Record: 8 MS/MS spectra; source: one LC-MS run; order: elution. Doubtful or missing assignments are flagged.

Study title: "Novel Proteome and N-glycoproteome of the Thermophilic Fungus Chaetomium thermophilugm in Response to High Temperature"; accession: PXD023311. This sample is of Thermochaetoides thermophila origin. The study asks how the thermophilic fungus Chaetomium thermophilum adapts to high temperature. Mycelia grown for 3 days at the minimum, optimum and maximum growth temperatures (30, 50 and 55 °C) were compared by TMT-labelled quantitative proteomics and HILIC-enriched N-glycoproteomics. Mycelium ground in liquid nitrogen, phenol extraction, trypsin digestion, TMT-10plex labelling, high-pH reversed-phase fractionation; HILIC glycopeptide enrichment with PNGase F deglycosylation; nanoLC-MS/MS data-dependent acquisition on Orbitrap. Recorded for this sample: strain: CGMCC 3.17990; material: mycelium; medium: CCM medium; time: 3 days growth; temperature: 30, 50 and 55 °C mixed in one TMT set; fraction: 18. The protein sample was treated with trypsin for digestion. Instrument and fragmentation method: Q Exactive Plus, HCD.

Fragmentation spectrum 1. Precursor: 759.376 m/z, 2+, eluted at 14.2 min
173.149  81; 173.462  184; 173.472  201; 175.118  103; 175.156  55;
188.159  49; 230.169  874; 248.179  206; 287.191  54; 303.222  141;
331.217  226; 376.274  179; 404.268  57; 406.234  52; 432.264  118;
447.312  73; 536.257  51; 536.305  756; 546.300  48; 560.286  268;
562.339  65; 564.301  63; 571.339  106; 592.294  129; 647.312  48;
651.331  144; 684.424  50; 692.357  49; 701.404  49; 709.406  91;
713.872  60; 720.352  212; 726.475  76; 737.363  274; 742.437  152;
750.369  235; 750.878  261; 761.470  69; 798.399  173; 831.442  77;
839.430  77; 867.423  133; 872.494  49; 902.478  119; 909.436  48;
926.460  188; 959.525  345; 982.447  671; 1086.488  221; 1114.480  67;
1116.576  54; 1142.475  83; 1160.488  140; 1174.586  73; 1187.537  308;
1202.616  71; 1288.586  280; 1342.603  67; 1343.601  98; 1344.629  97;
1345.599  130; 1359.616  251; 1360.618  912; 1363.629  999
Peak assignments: y1 +K[TMT6plex] (376.274); y2 +C[Carbamidomethyl] (536.305); y3 +N[Deamidated] (651.331); y4 +F (798.399); y5 +Q (926.460); y6 +C[Carbamidomethyl] (1086.488); y7 +T (1187.537); b1 +[TMT6plex]-T (331.217); b2 +T (432.264); b3 +C[Carbamidomethyl] (592.294); b4 +Q (720.352); b5 +F (867.423); b6 +N[Deamidated] (982.447); b7 +C[Carbamidomethyl] (1142.475); y5-NH3 (909.436); a1 (303.222); a2 (404.268); a3 (564.301); a4 (692.357); a5 (839.430); a7 (1114.480); prec-H2O 2+ (750.369); whole tag (230.169)
Match: [TMT6plex]-TTC[Carbamidomethyl]QFN[Deamidated]C[Carbamidomethyl]K[TMT6plex]
How sure: 99%
Close rivals: none
From protein: Survival factor 1 (CTHT_0031420, G0S4L4)
Location: 84-91
Organism: Chaetomium thermophilum

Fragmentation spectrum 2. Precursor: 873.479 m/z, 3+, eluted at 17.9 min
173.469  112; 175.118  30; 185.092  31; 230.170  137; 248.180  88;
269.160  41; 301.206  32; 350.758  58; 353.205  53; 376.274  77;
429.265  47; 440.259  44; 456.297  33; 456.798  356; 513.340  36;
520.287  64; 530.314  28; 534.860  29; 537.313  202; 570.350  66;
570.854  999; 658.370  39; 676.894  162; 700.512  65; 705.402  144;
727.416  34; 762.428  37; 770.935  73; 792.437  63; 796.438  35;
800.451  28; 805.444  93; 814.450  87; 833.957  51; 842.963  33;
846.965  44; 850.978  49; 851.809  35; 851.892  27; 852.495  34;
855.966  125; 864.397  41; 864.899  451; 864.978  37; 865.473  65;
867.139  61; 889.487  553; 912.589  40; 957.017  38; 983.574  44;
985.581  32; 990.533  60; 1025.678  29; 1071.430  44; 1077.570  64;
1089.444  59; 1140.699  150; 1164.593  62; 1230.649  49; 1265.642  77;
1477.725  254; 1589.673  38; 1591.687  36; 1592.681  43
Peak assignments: y1 +R (175.118); y4 +PPA (440.259); y5 +P (537.313); y5 2+ (269.160); y7 +PA (705.402); y7 2+ (353.205); y8 +S (792.437); y9 +P (889.487); y10 +T (990.533); y11 +S (1077.570); y12 +S (1164.593); y13 +T (1265.642); y15 +PD (1477.725); b2 +[TMT6plex]-LK[TMT6plex] (700.512); b2 2+ (350.758); b4 +PD (912.589); b4 2+ (456.798); b5 +L (1025.678); b5 2+ (513.340); b6 +D (1140.699); b6 2+ (570.854); b8 2+ +PD (676.894); b9 2+ +T (727.416); b10 2+ +S (770.935); b11 2+ +S (814.450); b12 2+ +T (864.978); b14 2+ +PS (957.017); y5-NH3 (520.287); b11-H2O 2+ (805.444); b12-H2O 2+ (855.966); prec-H2O 3+ (867.139); PS internal (185.092); whole tag (230.170); b12 2+ isotope (865.473)
Match: [TMT6plex]-LK[TMT6plex]PDLDPDTSSTPSPAPPPAR via the M+1 peak
How sure: 99%
Close rivals: none
From protein: PH domain-containing protein (CTHT_0009680, G0S0E0)
Location: 74-94
Organism: Chaetomium thermophilum

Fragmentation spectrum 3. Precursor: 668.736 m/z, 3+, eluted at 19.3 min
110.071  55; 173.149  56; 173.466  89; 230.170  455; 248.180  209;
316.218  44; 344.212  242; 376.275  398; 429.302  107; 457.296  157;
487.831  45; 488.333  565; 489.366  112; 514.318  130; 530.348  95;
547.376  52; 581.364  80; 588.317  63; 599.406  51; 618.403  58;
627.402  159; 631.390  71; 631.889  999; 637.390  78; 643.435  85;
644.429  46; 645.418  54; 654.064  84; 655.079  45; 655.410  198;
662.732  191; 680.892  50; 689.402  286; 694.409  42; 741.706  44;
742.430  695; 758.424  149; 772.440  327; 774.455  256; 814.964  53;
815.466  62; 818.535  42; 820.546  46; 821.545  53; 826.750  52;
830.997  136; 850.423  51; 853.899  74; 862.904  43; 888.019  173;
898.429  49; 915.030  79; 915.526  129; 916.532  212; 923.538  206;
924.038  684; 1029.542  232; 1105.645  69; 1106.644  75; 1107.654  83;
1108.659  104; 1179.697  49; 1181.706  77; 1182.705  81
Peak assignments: y1 +K[TMT6plex] (376.275); y3 +EI (618.403); y4 2+ +K[TMT6plex] (488.333); y6 2+ +AD (581.364); y7 2+ +T (631.889); y8 2+ +N[Deamidated] (689.402); y10 2+ +GL (774.455); y11 2+ +I (830.997); b1 +[TMT6plex]-N (344.212); b2 +I (457.296); b3 +G (514.318); b4 +L (627.402); b5 +N[Deamidated] (742.430); b8 +TAD (1029.542); b10 2+ +K[TMT6plex]E (758.424); b11 2+ +I (814.964); y8-NH3 2+ (680.892); a1 (316.218); a2 (429.302); a4 (599.406); prec-H2O 3+ (662.732); whole tag (230.170); b11 2+ isotope (815.466)
Match: [TMT6plex]-NIGLN[Deamidated]TADK[TMT6plex]EIK[TMT6plex]
How sure: 99%
Close rivals: none
From protein: RNA recognition motif-containing protein (CTHT_0044440, G0S940)
Location: 9-20
Organism: Chaetomium thermophilum

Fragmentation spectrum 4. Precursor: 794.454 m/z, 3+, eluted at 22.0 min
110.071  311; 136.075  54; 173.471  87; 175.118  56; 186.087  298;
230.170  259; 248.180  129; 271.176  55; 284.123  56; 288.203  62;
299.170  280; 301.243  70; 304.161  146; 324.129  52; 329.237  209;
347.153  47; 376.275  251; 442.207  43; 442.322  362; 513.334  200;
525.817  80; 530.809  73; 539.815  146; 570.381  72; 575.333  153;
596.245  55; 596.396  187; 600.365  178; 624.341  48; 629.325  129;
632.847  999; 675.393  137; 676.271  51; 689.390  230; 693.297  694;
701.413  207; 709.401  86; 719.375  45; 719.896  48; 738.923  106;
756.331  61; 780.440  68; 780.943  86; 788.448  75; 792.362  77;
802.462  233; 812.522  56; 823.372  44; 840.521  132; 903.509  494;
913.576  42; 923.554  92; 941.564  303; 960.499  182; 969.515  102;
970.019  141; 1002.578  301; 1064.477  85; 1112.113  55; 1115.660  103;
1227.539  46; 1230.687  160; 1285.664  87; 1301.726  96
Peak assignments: y1 +K[TMT6plex] (376.275); y2 +H (513.334); y3 +S (600.365); y4 +T (701.413); y5 +T (802.462); y6 +T (903.509); y7 +V (1002.578); y8 +I (1115.660); y9 +D (1230.687); y10 +A (1301.726); y11 2+ +H (719.896); y16 2+ (969.515); b1 +[TMT6plex]-V (329.237); b2 +L (442.322); b4 +PG (596.396); b6 +PF (840.521); b7 +T (941.564); b8 2+ +H (539.815); b9 2+ +A (575.333); b10 2+ +D (632.847); b11 2+ +I (689.390); b12 2+ +V (738.923); b7-H2O (923.554); b8-H2O 2+ (530.809); b13-H2O 2+ (780.440); a1 (301.243); a6 (812.522); HAD internal (324.129); immonium H (110.071); whole tag (230.170); b13-H2O 2+ isotope (780.943); y16 2+ isotope (970.019)
Match: [TMT6plex]-VLPGPFTHADIVTTTSHK[TMT6plex] via the M+2 peak
How sure: 99%
Close rivals: none
From protein: Serine hydroxymethyltransferase (CTHT_0047070, G0S9T2)
Location: 272-289
Organism: Chaetomium thermophilum

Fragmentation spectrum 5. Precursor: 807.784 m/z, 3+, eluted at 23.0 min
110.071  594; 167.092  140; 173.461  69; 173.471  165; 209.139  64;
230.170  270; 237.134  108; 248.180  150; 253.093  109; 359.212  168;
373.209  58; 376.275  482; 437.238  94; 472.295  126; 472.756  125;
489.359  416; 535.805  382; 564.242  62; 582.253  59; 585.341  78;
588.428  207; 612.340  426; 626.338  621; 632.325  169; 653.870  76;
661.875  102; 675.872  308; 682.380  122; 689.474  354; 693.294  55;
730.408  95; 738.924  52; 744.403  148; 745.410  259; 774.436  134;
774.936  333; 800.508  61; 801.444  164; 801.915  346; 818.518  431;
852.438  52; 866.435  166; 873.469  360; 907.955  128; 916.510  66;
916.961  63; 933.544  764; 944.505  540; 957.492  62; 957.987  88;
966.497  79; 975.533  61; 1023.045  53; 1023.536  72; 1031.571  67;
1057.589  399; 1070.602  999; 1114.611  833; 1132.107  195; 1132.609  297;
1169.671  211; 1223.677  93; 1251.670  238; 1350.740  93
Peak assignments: y1 +K[TMT6plex] (376.275); y2 +I (489.359); y3 +V (588.428); y4 +T (689.474); y5 +E (818.518); y6 +D (933.544); y7 +H (1070.602); y7 2+ (535.805); y8 +V (1169.671); y8 2+ (585.341); y9 2+ +H (653.870); y10 2+ +G (682.380); y11 2+ +L (738.924); y12 2+ +A (774.436); y16 2+ (1031.571); b1 +[TMT6plex]-E (359.212); b2 +I (472.295); b3 +C[Carbamidomethyl] (632.325); b4 +L (745.410); b5 +Q (873.469); b6 +A (944.505); b7 +L (1057.589); b8 +G (1114.611); b9 +H (1251.670); b9 2+ (626.338); b10 +V (1350.740); b10 2+ (675.872); b11 2+ +H (744.403); b12 2+ +D (801.915); b13 2+ +E (866.435); b14 2+ +T (916.961); b15 2+ +V (966.497); b16 2+ +I (1023.045); y5-H2O (800.508); y6-NH3 (916.510); y11-NH3 2+ (730.408); b14-H2O 2+ (907.955); b15-H2O 2+ (957.492); b15-NH3 2+ (957.987); a9 (1223.677); prec-H2O 3+ (801.444); HV-CO internal (209.139); HV internal (237.134); HD internal (253.093); immonium H (110.071); whole tag (230.170); y12 2+ isotope (774.936)
Match: [TMT6plex]-EIC[Carbamidomethyl]LQALGHVHDETVIK[TMT6plex] via the M+1 peak
How sure: 99%
Close rivals: none
From protein: Aminopeptidase (CTHT_0020550, G0S3C8)
Location: 737-753
Organism: Chaetomium thermophilum

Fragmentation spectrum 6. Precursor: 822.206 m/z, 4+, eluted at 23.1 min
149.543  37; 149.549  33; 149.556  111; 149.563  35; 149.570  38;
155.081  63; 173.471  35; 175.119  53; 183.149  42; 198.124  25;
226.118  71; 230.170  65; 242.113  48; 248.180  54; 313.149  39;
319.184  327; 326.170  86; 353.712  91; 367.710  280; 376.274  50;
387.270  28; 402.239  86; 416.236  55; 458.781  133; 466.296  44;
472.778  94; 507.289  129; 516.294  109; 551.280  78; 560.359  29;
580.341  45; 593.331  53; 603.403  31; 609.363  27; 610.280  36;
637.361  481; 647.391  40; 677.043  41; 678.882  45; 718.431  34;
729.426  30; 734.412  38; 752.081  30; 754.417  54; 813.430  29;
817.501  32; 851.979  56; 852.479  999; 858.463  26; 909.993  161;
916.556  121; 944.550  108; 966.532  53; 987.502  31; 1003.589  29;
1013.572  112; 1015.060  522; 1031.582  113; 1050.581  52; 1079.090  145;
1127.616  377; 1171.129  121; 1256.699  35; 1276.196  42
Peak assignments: y1 +R (175.119); y3 +VL (387.270); y6 +NVE (729.426); y7 +E (858.463); y8 +E (987.502); y10 2+ +YK[TMT6plex] (754.417); y12 2+ +PV (852.479); y13 2+ +D (909.993); y14 2+ +L (966.532); y15 2+ +P (1015.060); y15 3+ (677.043); y16 2+ +A (1050.581); y17 2+ +G (1079.090); y18 2+ +P (1127.616); y18 3+ (752.081); y19 2+ +S (1171.129); y21 2+ +PI (1276.196); b2 +[TMT6plex]-VH (466.296); b4 +GG (580.341); b5 +G (637.361); b5 2+ (319.184); b6 +P (734.412); b6 2+ (367.710); b7 2+ +P (416.236); b8 +I (944.550); b8 2+ (472.778); b9 +S (1031.582); b9 2+ (516.294); b11 2+ +PG (593.331); b12 +A (1256.699); b9-H2O (1013.572); b9-H2O 2+ (507.289); a5 (609.363); a8 (916.556); a9 (1003.589); GP internal (155.081); PGA internal (226.118); SPG internal (242.113); SPGA internal (313.149); PLD internal (326.170); PGAPLD internal (551.280); whole tag (230.170)
Match: [TMT6plex]-VHGGGPPISPGAPLDPVYK[TMT6plex]EENVEVLR via the M+1 peak
How sure: 99%
Close rivals: none
From protein: C-1-tetrahydrofolate synthase, cytoplasmic (CTHT_0045900, G0S9H4)
Location: 844-870
Organism: Chaetomium thermophilum

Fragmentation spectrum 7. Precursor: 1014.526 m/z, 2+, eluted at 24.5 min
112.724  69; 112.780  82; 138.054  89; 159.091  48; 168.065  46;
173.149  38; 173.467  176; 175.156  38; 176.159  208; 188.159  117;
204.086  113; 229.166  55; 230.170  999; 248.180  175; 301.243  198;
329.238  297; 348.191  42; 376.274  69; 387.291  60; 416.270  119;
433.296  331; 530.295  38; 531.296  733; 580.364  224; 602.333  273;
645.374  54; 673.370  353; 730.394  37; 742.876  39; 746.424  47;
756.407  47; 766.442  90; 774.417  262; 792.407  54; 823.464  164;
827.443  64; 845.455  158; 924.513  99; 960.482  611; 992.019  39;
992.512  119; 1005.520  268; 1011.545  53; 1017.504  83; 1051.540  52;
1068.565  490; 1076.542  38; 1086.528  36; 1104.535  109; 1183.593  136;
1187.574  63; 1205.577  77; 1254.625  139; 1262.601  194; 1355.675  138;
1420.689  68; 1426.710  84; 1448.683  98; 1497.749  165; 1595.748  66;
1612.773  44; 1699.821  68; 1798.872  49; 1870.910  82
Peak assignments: no ion series assigned
Match: no reliable match

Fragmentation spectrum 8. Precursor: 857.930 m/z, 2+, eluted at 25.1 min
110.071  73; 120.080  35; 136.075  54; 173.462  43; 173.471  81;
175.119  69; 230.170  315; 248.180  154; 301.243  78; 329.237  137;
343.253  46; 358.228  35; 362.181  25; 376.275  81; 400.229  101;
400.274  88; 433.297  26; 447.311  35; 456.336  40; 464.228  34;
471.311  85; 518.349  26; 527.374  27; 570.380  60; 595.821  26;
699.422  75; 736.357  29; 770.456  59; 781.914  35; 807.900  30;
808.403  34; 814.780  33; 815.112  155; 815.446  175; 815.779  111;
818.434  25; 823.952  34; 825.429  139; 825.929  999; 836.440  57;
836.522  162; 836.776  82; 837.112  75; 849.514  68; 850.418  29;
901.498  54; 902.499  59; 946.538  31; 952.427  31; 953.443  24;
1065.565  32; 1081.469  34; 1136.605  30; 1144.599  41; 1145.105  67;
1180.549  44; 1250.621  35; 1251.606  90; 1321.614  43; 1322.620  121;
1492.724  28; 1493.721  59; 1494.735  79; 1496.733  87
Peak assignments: y1 +R (175.119); y4 +M[Oxidation]AA (464.228); b1 +[TMT6plex]-V (329.237); b2 +A (400.274); b3 +A (471.311); b4 +V (570.380); b5 +E (699.422); b6 +A (770.456); b7 +M (901.498); b10 +YAD (1250.621); y4-CH4SO (400.229); y13-CH4SO (1321.614); a1 (301.243); prec-CH4SO 2+ (825.429); immonium Y (136.075); whole tag (230.170); prec-CH4SO 2+ isotope (825.929); b7 isotope (902.499); y13-CH4SO isotope (1322.620)
Match: [TMT6plex]-VAAVEAMYADM[Oxidation]AAR via the M+1 peak
How sure: 99%
Close rivals: none
From protein: 60S ribosomal protein L20 (CTHT_0056900, G0SCE2)
Location: 100-113
Organism: Chaetomium thermophilum